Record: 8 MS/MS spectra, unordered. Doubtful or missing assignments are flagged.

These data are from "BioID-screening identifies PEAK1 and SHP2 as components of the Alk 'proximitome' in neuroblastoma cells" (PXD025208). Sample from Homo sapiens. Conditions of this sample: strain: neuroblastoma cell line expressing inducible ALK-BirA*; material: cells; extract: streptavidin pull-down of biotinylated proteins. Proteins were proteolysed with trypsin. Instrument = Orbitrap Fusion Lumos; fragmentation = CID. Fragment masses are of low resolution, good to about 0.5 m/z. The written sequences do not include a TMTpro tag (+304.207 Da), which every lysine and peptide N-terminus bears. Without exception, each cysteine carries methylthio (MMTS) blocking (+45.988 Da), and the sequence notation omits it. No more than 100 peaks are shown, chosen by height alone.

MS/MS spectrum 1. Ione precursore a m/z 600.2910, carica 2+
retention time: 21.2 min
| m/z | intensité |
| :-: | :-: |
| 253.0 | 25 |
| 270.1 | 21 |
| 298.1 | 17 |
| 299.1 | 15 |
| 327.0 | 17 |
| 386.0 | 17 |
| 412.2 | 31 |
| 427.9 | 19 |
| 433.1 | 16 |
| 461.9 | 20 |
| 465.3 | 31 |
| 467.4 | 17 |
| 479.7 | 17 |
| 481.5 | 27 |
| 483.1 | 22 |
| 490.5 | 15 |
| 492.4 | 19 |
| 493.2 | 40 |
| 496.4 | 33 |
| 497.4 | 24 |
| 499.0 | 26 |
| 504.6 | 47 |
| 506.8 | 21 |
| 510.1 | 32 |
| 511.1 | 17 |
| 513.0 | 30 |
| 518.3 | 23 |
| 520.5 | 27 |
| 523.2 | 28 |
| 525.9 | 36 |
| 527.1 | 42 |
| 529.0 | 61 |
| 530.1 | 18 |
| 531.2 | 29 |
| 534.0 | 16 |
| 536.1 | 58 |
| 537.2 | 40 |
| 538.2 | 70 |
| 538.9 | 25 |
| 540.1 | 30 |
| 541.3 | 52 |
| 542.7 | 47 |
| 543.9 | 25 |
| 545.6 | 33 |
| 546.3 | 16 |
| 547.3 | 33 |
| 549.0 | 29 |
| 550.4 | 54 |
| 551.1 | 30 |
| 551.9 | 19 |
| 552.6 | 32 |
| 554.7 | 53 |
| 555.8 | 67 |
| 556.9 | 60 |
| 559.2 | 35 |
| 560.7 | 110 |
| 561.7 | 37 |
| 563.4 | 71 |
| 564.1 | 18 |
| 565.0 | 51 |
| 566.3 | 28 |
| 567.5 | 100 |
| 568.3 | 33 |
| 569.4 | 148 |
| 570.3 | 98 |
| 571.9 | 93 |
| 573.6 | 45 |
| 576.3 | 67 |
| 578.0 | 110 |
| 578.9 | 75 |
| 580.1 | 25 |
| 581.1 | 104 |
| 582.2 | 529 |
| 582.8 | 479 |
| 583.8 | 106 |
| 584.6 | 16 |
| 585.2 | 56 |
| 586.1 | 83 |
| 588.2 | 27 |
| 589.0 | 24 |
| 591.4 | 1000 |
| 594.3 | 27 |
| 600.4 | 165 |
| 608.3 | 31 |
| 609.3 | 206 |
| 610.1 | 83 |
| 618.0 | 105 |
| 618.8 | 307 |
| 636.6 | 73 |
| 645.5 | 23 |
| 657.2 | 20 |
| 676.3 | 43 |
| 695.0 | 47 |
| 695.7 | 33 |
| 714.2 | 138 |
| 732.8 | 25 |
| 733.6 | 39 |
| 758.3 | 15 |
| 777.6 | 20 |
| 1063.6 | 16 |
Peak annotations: -
Top candidate: no peptide assigned

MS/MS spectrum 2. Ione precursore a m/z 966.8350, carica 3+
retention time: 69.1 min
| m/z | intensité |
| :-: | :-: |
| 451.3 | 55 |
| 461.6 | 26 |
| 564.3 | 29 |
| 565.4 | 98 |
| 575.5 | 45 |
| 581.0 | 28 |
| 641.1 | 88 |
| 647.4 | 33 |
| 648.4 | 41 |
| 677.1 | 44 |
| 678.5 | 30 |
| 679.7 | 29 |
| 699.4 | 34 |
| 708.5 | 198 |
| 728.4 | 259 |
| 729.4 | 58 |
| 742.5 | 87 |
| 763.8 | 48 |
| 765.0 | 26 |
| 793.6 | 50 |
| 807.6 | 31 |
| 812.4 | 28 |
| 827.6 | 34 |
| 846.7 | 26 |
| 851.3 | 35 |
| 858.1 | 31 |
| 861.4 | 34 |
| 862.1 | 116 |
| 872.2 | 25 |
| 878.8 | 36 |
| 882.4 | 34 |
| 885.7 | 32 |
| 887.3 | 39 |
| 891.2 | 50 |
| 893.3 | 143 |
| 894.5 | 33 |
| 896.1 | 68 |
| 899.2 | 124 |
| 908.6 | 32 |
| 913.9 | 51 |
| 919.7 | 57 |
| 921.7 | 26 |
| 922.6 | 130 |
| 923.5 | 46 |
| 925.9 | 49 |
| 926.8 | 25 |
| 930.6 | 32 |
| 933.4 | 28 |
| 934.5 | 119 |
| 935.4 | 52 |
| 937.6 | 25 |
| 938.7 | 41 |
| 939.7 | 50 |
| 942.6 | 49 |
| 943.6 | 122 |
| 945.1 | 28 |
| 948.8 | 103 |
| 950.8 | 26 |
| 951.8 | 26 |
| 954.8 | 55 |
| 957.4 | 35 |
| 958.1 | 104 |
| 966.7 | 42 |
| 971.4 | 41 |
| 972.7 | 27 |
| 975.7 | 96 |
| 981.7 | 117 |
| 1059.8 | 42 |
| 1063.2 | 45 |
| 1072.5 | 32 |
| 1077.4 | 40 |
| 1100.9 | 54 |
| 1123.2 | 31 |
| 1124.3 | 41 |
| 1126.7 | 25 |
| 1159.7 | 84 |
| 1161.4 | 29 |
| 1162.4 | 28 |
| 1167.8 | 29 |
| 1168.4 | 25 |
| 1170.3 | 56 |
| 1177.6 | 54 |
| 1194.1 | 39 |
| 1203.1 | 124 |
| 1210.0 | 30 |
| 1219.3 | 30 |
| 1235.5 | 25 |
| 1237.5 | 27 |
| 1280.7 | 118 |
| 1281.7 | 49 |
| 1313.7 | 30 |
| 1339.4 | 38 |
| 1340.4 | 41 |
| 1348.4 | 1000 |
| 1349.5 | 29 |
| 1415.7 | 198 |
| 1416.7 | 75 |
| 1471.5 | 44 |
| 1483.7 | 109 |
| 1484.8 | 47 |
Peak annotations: -
Top candidate: unidentified

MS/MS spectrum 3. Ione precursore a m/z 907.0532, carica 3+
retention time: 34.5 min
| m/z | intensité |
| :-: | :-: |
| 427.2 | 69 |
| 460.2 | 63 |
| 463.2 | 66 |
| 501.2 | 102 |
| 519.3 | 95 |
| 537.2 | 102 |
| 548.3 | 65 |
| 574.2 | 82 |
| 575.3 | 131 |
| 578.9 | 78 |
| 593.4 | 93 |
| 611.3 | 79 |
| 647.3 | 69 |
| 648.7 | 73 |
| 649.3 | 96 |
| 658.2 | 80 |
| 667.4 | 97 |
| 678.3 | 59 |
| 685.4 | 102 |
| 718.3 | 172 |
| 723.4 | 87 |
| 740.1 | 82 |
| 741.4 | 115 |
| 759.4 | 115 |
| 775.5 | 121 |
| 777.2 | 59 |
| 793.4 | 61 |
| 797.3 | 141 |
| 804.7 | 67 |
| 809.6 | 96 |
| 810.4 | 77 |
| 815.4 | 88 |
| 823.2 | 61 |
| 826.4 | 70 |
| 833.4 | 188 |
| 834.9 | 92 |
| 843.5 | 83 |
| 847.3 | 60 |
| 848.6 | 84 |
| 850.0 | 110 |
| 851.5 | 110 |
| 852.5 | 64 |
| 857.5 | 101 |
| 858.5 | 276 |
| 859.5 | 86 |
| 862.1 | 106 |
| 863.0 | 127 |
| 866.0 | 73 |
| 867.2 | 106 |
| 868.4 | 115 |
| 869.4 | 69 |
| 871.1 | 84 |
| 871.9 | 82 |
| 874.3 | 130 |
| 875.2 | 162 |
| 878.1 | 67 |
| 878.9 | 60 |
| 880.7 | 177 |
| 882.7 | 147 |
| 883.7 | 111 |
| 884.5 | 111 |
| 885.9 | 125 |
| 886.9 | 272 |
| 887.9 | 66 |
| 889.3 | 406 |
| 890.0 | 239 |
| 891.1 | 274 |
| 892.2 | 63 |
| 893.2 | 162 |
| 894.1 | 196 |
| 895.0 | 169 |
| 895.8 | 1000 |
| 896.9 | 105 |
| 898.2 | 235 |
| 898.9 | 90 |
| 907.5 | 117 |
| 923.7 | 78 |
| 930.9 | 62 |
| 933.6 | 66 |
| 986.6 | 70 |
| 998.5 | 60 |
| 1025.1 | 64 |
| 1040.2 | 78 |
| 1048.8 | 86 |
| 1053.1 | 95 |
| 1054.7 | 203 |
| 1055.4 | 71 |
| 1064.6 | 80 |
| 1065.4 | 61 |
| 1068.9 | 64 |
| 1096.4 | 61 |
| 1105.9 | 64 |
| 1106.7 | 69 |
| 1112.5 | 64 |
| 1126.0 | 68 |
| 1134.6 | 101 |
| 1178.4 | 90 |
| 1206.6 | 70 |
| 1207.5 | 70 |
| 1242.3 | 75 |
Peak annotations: -
Top candidate: no confident match

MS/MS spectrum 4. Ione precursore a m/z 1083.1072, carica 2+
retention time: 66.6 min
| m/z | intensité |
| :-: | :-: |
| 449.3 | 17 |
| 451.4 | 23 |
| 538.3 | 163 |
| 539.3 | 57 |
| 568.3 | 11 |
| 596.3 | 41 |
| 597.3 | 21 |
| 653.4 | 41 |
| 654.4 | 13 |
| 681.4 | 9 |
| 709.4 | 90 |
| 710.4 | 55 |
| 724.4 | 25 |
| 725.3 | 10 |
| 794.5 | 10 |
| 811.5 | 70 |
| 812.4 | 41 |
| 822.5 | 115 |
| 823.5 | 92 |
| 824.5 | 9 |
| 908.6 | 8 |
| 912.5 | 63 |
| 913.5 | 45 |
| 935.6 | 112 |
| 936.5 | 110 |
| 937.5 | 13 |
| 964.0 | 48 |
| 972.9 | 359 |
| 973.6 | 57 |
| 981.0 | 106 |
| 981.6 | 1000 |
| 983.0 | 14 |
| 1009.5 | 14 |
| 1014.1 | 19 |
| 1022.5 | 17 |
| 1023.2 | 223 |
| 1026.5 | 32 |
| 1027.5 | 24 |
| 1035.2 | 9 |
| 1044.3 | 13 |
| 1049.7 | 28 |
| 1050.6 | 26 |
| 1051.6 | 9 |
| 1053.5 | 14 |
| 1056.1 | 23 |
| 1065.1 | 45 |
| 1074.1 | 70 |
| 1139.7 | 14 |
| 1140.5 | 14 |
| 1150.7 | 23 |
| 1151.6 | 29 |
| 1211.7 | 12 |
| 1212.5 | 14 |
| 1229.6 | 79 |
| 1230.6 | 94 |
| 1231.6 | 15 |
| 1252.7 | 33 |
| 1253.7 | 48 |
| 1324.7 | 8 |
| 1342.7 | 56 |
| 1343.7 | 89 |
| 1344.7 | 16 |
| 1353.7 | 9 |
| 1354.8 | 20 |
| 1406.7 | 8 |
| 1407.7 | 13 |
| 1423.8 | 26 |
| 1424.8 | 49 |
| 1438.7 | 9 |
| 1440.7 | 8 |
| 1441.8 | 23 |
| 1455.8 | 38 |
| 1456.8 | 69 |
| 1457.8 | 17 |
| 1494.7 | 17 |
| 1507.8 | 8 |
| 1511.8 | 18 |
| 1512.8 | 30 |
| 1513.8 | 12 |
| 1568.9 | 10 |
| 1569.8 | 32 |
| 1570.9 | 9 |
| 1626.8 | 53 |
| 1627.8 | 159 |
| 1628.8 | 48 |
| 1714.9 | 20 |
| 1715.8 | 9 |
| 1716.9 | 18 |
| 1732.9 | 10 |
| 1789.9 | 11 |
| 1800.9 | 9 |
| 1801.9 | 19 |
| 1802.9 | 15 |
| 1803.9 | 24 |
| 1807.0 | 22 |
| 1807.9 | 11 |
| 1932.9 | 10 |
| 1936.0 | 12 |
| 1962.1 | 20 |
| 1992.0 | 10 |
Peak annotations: -
Top candidate: no reliable match

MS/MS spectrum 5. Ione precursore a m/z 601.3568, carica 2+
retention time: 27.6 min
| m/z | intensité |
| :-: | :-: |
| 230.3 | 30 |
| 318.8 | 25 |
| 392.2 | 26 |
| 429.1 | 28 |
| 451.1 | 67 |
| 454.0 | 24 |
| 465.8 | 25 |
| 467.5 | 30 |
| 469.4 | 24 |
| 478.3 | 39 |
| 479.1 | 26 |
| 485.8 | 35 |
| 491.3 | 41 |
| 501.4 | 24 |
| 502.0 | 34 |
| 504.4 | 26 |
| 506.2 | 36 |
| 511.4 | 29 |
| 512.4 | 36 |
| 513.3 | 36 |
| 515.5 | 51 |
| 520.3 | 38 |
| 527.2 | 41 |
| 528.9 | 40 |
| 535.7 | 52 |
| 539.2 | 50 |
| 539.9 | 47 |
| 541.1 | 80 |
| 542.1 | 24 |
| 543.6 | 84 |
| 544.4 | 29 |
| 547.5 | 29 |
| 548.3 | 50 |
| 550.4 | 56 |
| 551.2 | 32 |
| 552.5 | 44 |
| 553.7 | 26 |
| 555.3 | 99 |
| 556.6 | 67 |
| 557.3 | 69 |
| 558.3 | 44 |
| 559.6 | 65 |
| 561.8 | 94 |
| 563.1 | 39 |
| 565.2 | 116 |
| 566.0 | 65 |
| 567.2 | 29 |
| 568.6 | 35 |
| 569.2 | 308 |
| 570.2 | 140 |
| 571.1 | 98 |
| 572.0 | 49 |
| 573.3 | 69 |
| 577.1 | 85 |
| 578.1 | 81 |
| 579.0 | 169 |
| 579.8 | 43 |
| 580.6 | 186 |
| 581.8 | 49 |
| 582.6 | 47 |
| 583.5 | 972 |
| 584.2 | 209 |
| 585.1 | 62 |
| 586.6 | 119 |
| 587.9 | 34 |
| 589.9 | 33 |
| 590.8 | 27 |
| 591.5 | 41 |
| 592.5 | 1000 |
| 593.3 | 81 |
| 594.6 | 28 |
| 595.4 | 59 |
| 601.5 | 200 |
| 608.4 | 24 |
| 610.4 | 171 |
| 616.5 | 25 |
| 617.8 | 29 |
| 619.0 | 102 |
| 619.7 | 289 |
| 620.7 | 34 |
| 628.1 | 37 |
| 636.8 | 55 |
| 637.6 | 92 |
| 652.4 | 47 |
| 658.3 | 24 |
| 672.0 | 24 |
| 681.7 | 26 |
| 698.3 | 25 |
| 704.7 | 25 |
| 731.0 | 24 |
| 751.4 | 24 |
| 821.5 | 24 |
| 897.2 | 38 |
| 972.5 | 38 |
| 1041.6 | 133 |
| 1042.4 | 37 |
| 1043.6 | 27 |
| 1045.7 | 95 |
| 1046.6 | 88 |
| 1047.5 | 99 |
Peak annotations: -
Top candidate: not identified

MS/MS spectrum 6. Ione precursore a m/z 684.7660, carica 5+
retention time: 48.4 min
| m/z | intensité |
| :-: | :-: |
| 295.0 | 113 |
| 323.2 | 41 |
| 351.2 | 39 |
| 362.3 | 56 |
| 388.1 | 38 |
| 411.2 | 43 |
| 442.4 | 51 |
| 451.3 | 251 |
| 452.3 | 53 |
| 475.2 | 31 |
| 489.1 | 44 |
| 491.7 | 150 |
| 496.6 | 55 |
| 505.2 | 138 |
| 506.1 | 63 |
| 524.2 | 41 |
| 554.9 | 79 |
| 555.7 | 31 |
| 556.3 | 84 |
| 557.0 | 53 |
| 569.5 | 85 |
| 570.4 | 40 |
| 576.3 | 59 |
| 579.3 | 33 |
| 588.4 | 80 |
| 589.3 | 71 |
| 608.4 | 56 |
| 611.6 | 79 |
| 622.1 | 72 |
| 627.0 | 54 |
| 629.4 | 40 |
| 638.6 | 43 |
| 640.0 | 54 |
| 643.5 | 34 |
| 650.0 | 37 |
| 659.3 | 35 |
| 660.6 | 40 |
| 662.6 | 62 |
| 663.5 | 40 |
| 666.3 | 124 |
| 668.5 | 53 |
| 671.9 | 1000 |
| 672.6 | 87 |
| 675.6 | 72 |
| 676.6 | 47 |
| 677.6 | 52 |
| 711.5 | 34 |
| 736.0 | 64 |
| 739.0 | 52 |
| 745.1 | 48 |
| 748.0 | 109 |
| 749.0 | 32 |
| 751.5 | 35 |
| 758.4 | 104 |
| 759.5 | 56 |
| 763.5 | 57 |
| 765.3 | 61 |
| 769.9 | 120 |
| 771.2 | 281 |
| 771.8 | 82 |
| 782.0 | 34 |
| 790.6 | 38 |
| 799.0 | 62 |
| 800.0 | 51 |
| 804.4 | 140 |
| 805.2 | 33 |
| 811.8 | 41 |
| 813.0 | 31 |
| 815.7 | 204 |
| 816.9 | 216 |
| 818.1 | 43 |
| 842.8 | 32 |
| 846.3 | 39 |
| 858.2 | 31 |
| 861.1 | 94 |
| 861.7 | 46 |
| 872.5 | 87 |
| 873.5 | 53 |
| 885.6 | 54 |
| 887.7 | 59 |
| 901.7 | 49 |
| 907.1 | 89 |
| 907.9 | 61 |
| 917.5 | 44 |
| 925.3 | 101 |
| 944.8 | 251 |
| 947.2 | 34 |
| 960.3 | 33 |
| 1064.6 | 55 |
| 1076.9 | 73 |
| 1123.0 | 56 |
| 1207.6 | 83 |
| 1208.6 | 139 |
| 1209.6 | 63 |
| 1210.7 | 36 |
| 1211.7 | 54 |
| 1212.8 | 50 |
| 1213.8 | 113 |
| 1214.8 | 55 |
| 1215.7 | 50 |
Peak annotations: -
Top candidate: no reliable match

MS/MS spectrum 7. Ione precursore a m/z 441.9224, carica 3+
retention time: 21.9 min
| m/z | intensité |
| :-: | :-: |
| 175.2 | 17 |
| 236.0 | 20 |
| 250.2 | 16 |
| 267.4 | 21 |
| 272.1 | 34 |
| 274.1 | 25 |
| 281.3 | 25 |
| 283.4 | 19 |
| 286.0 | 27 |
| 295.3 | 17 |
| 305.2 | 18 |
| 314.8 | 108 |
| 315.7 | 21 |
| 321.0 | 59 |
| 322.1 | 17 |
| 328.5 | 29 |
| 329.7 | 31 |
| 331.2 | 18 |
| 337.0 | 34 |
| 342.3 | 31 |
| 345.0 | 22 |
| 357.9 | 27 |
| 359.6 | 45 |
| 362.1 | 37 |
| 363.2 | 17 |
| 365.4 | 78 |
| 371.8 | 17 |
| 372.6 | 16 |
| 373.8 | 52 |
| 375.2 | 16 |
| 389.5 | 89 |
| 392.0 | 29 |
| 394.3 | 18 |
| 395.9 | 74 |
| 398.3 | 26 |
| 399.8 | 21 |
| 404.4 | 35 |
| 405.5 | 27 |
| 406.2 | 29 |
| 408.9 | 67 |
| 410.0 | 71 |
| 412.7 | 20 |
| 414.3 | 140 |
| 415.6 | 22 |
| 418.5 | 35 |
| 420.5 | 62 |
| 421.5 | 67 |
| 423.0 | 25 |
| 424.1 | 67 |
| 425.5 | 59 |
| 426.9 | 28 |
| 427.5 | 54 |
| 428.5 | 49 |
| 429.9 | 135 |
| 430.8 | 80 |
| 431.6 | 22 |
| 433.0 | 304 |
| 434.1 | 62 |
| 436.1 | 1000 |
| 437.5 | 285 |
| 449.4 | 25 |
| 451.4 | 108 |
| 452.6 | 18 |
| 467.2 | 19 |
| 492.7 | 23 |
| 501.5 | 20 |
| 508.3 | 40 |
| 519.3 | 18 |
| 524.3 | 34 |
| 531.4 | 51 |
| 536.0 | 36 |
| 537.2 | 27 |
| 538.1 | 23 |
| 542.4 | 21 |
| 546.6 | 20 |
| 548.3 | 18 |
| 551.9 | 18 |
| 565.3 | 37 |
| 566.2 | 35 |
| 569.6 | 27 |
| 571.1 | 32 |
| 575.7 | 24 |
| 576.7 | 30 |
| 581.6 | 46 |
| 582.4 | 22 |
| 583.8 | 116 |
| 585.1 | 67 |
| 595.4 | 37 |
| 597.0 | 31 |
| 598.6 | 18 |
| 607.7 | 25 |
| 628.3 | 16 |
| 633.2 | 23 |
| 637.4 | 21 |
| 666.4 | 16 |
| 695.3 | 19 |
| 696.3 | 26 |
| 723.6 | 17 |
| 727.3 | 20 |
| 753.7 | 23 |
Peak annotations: y1 451.4; y2 508.3; y3 595.4; y4 696.3; b3^2+ 314.8; b6^2+ 437.5; p-H2O^3+ 436.1; y1 iso1 452.6
Top candidate: GHETSGK, toss-up, 60%

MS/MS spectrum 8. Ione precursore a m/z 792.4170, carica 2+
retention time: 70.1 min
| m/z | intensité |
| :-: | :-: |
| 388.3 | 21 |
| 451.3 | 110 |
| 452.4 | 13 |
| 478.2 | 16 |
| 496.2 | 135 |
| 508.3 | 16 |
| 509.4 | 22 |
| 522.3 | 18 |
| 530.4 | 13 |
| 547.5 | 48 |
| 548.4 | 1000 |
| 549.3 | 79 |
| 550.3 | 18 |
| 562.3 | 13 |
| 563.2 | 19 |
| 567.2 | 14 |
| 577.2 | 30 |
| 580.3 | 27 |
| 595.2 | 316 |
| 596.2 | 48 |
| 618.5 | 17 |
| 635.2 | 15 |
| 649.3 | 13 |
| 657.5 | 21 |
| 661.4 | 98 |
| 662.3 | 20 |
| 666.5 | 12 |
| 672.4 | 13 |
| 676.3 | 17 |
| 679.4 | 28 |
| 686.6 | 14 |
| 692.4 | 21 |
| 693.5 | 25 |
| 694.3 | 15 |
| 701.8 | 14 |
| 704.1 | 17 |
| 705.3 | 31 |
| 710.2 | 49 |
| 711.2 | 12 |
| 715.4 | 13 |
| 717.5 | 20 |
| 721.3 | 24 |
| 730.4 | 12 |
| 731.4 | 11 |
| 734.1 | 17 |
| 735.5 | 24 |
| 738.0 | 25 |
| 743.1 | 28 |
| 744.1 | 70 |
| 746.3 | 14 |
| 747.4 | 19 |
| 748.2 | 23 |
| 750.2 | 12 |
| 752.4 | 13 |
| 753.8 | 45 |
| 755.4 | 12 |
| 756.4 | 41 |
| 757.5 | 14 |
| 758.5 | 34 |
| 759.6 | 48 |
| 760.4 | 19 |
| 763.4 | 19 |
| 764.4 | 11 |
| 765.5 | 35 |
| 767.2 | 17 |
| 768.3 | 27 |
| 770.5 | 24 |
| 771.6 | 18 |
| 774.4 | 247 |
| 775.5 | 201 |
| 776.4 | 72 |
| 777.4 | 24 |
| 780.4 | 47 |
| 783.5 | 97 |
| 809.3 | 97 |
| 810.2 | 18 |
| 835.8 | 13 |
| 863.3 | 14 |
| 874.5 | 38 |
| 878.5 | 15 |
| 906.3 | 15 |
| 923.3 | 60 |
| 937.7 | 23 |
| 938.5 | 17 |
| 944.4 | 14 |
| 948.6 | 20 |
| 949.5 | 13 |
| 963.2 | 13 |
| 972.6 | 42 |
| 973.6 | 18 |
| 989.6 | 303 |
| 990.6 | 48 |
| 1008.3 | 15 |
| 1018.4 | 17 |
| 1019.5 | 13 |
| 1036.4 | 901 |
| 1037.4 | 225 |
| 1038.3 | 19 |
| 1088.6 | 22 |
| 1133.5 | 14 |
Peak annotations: y1 451.3; y2 580.3; y6 1036.4; b2 548.4; b4-H2O 758.5; p-H2O^2+ 783.5; y1 iso1 452.4; b2 iso1 549.3; y6 iso1 1037.4
Top candidate: ENNNNNEK, toss-up, 55%